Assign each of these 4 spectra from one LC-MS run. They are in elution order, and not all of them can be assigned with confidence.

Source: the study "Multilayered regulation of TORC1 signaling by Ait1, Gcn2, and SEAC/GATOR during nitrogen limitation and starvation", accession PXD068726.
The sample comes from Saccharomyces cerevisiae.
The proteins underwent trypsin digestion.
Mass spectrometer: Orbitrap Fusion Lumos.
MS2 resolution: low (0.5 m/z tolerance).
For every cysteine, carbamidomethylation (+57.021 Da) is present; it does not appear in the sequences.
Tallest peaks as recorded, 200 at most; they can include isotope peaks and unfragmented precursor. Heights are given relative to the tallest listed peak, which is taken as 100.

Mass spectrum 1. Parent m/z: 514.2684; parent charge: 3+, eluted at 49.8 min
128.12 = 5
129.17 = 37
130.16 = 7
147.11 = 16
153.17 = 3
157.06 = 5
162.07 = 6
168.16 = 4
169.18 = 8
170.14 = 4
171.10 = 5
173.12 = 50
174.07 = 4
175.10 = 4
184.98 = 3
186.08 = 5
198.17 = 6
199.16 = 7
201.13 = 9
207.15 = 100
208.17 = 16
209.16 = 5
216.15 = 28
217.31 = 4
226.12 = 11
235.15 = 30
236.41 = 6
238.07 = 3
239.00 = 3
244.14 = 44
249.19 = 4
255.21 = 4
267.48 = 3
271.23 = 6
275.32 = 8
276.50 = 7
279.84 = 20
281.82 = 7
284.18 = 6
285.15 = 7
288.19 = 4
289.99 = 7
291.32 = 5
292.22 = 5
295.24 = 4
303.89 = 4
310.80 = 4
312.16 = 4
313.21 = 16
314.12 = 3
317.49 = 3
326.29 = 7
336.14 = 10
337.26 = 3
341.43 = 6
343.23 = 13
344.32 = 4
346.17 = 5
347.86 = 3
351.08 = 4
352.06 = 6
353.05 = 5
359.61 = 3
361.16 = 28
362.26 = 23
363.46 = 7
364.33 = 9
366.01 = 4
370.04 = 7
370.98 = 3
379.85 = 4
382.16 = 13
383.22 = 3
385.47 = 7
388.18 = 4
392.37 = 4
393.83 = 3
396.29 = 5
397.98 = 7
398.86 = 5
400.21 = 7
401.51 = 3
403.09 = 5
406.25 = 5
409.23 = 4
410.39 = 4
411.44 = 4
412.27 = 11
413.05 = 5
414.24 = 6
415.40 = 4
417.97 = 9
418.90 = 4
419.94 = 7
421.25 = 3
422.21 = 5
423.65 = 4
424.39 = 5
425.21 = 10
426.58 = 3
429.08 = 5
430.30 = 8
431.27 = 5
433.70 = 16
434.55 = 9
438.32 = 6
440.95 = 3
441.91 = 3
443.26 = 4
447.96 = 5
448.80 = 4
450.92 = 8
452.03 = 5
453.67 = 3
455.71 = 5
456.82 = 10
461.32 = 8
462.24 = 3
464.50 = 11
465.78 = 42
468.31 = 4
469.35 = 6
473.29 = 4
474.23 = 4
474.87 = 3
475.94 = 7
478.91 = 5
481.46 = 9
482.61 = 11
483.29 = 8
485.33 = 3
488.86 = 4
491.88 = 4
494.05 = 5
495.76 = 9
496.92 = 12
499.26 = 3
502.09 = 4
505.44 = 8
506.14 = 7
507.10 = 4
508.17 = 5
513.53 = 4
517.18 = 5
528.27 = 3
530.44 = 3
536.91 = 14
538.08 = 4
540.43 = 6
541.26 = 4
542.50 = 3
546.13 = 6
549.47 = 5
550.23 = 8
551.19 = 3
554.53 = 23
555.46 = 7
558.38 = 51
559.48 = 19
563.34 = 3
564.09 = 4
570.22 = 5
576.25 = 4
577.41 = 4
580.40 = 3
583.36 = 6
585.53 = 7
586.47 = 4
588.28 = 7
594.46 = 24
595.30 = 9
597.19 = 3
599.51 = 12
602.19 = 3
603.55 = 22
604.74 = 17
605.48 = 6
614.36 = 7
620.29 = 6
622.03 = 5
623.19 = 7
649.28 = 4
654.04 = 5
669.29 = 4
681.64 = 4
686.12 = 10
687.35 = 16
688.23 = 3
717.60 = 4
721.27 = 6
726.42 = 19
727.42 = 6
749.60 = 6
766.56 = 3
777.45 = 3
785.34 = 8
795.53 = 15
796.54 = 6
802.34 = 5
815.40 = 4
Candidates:
- SFTPSKS(+79.97)PAPVSKK - strong
- SFTPS(+79.97)KSPAPVSKK - very weak
The site of the modification is ambiguous.
Precursor mass error: +8.8 ppm
Neutral mass: 1539.783 Da
Peak assignments, taking the likeliest candidate: {"147.11": "y1", "362.26": "y3", "461.32": "y4", "558.38": "y5", "279.84": "y5 2+", "726.42": "y7", "603.55": "y11 2+", "235.15": "b2", "336.14": "b3", "456.82": "b8 2+", "465.78": "b13 3+", "129.17": "y1-H2O", "795.53": "y8-H3PO4", "207.15": "a2", "462.24": "y4 iso1", "559.48": "y5 iso1", "796.54": "y8-H3PO4 iso1"}

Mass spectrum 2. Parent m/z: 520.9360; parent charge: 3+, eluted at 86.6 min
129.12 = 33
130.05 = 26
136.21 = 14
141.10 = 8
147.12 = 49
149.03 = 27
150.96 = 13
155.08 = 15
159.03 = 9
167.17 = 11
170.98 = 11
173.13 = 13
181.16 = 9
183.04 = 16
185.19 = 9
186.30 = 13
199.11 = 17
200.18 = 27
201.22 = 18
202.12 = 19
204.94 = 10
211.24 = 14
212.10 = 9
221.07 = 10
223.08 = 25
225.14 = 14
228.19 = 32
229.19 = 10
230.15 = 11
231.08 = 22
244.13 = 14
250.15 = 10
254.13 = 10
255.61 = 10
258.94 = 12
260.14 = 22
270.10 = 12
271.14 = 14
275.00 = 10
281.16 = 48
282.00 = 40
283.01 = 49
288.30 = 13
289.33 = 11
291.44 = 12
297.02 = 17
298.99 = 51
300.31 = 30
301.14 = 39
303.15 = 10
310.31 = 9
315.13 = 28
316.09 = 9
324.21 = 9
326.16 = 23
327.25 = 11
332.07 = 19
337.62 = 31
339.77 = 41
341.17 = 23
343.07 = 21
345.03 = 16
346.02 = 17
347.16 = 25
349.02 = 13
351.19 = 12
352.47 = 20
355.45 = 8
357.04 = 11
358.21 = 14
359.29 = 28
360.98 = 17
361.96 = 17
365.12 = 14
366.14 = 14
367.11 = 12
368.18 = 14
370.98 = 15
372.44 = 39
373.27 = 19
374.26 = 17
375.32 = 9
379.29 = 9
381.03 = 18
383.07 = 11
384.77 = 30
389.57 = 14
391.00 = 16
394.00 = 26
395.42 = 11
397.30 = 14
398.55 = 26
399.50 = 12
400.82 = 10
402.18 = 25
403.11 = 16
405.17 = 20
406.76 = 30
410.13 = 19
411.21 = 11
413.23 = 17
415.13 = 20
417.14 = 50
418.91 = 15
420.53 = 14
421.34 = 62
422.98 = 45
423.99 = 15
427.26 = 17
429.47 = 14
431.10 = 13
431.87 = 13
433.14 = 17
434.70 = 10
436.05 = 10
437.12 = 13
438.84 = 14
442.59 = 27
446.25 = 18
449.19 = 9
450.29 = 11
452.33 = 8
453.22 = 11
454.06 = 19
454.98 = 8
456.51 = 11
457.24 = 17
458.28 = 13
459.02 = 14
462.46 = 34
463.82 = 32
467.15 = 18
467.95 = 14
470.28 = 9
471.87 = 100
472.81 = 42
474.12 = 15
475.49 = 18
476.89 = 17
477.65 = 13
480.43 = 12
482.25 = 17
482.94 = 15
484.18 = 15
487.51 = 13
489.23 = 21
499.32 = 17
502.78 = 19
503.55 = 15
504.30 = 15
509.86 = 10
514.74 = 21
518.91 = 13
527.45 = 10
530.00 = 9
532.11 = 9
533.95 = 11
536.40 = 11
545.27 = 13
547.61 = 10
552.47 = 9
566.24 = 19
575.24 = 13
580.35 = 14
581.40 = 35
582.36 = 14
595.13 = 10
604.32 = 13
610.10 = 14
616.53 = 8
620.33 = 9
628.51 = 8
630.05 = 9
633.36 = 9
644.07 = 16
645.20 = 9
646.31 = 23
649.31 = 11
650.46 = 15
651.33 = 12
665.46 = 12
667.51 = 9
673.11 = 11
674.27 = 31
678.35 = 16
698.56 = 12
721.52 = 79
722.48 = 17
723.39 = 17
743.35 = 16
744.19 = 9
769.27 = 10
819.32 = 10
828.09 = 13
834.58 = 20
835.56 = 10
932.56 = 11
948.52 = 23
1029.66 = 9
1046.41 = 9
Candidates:
- INSSLNIAS(+79.97)PSHLK - very strong
Precursor mass error: +9.8 ppm
Neutral mass: 1559.786 Da
Peak assignments: {"147.12": "y1", "260.14": "y2", "397.30": "y3", "484.18": "y4", "581.40": "y5", "819.32": "y7", "932.56": "y8", "228.19": "b2", "315.13": "b3", "402.18": "b4", "129.12": "y1-H2O", "582.36": "y5 iso1"}

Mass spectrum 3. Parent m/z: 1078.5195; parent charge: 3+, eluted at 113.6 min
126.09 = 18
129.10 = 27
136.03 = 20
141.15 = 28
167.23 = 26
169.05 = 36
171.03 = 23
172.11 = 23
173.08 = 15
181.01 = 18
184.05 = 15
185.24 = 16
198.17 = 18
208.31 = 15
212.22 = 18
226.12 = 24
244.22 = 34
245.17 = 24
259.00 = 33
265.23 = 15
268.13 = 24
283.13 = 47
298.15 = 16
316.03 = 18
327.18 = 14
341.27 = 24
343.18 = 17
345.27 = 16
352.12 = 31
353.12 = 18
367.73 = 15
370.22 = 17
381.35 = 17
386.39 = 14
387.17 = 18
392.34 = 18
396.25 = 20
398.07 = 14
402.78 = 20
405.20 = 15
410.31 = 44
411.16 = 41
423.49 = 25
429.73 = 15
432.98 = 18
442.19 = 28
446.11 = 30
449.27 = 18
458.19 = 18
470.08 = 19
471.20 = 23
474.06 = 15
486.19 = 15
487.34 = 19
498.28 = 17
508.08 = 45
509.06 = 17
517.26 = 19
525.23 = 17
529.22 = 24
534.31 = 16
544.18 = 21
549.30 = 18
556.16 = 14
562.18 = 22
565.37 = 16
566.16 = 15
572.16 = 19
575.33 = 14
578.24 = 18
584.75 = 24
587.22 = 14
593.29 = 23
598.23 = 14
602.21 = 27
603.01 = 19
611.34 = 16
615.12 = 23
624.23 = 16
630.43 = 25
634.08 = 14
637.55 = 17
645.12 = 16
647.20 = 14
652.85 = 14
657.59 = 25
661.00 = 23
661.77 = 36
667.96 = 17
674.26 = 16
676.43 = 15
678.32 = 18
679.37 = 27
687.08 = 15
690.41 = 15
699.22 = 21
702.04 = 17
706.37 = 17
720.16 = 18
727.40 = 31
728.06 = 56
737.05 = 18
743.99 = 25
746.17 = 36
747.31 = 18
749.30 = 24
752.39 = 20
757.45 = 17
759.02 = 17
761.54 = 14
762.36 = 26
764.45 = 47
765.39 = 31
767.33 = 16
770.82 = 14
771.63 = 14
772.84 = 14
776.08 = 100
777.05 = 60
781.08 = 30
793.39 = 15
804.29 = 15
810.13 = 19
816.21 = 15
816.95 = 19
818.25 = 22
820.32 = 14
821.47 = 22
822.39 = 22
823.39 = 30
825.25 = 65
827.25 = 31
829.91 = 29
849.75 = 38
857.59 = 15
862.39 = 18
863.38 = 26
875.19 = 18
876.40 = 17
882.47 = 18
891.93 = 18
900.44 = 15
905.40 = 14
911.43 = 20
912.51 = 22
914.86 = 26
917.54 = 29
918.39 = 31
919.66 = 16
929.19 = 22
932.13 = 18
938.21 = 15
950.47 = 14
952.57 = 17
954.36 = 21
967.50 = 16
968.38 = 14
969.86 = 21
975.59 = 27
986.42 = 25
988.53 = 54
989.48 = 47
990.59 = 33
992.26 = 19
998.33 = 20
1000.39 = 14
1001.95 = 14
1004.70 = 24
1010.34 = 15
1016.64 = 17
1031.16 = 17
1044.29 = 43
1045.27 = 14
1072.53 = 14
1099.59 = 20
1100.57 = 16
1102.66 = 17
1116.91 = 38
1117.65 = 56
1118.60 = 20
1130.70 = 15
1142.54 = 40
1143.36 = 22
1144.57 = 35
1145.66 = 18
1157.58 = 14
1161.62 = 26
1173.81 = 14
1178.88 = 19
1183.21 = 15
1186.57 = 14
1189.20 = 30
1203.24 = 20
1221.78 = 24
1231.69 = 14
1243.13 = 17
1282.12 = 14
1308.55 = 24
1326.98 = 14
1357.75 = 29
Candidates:
- TSGSSNINDKIPGQSVPPPNSFFPQEPS(+79.97)PK - strong
Precursor mass error: +8.9 ppm
Neutral mass: 3232.537 Da
Peak assignments: {"244.22": "y2", "411.16": "y3", "508.08": "y4", "765.39": "y6", "862.39": "y7", "728.06": "y12 2+", "918.39": "y16 2+", "534.31": "b6", "1117.65": "b11", "743.99": "b15 2+", "129.10": "y1-H2O", "410.31": "y4-H3PO4", "764.45": "y7-H3PO4", "517.26": "b6-NH3", "1099.59": "b11-H2O", "509.06": "y4 iso1", "1118.60": "b11 iso1"}

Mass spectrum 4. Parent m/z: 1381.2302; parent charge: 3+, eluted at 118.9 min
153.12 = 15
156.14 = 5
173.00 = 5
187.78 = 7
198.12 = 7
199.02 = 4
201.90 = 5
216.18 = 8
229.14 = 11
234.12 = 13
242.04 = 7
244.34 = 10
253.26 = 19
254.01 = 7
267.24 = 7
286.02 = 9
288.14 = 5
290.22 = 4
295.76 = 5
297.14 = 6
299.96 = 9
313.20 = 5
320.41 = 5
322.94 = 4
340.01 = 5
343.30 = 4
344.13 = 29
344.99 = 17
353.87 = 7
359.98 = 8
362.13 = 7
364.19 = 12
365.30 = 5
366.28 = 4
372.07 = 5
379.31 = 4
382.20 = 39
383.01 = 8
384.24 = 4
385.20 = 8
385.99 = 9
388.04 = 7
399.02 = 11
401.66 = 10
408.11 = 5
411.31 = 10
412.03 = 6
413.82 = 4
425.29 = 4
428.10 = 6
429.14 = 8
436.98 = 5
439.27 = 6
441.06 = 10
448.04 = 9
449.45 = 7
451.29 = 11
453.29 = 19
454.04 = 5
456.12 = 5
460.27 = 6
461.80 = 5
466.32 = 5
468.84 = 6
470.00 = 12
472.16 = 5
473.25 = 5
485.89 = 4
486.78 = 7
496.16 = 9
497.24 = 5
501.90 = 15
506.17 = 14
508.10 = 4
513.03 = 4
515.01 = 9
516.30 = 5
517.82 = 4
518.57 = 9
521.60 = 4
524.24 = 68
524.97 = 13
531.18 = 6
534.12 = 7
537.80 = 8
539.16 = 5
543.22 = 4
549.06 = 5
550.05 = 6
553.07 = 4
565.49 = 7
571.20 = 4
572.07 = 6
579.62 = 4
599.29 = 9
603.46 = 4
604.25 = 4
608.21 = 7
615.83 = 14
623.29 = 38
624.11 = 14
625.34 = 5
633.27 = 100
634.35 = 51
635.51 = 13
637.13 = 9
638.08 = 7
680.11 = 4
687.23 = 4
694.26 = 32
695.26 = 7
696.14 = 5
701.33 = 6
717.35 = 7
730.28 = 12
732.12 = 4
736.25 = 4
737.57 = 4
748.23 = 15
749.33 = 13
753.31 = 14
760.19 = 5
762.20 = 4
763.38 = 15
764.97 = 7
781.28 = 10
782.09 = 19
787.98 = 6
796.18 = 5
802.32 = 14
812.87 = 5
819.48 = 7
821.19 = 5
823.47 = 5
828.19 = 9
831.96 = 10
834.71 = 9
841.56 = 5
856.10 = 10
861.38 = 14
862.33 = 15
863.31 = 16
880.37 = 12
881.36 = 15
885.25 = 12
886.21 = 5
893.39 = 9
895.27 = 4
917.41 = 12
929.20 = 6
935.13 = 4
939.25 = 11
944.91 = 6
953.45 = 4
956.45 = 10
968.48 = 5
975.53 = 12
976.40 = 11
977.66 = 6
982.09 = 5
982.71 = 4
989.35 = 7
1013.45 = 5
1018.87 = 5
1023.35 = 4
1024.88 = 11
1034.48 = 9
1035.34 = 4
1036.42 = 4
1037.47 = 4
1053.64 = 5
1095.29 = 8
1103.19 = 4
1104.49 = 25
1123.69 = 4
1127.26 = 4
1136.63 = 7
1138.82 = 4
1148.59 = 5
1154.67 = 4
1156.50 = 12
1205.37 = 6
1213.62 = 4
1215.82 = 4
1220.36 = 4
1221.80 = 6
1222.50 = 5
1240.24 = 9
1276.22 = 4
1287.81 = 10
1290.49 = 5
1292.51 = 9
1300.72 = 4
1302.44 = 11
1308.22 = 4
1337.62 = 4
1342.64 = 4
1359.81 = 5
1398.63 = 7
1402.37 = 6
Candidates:
- DHEAAVASVT(+79.97)AADNDDPMDIDDTDADTDAENLDPSSQSK - weak
- DHEAAVASVTAADNDDPMDIDDTDADT(+79.97)DAENLDPSSQSK - very weak
- DHEAAVASVTAADNDDPMDIDDT(+79.97)DADTDAENLDPSSQSK - very weak
The site of the modification is ambiguous.
Neutral mass: 4140.669 Da
Peak assignments, taking the likeliest candidate: {"234.12": "y2", "362.13": "y3", "633.27": "y6", "748.23": "y7", "861.38": "y8", "975.53": "y9", "1104.49": "y10", "382.20": "b3", "453.29": "b4", "524.24": "b5", "623.29": "b6", "694.26": "b7", "781.28": "b8", "880.37": "b9", "730.28": "y7-H2O", "364.19": "b3-H2O", "506.17": "b5-H2O", "763.38": "b8-H2O", "1034.48": "b11-H3PO4", "753.31": "a8", "383.01": "b3 iso1", "624.11": "b6 iso1", "634.35": "y6 iso1", "695.26": "b7 iso1", "1035.34": "b11-H3PO4 iso1"}